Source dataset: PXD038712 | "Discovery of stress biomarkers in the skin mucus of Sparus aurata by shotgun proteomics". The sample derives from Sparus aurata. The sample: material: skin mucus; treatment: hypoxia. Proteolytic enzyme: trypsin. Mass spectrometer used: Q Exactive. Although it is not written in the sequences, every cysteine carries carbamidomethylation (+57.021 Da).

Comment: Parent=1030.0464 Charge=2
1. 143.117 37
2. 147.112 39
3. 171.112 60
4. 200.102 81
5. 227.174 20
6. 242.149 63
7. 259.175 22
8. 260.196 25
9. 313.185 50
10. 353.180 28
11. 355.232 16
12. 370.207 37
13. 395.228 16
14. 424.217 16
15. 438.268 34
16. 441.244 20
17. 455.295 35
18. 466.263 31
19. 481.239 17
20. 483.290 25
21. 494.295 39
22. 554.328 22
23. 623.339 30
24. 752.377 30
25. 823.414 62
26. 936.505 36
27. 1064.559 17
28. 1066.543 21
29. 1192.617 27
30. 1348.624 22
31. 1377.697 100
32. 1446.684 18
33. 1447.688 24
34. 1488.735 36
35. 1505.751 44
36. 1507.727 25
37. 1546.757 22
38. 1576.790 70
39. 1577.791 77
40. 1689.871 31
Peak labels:
- a2, 143.12
- y1, 147.11
- b2, 171.11
- internal-AQ, 200.10
- b3, 242.15
- y2, 260.20
- internal-LAQ, 313.19
- b4-17, 353.18
- b4, 370.21
- internal-QLAQ, 441.24
- a5, 455.30
- b5-17, 466.26
- b5, 483.29
- y4, 494.30
- b6, 554.33
- y5, 623.34
- y6, 752.38
- y7, 823.41
- y8, 936.51
- y9, 1064.56
- y10, 1192.62
- y12, 1377.70
- y13-17, 1488.74
- y13, 1505.75
- y14, 1576.79
- y14 iso1, 1577.79
- y15, 1689.87
Proposed peptide: GLAQLAQGQQQLAEESFLK
ID confidence: 99%
PTMs: none; Elemental formula: C90H147N25O30; Mass error: +1.8 ppm; Share of listed intensity explained: 81%; Bond coverage: 15 of 18; Source protein: SKI3 subunit of superkiller complex (SKIC3, A0A671Y6Z5)